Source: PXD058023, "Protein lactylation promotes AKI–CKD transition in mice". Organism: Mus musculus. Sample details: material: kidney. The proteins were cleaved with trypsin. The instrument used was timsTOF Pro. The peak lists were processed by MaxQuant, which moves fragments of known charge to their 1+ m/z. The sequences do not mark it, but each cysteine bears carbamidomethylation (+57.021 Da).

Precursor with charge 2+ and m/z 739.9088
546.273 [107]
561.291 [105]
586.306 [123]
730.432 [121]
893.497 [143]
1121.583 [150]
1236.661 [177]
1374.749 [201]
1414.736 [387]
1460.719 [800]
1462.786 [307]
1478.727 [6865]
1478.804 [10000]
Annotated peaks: {"730.43": "y6", "893.50": "y7 +Y", "1236.66": "y9 +EK(hib)", "1478.80": "prec"}
Best hit: NKEK(hib)YVLLEEK (0.35); none of these (0.65)
Measured neutral mass: 1477.803 Da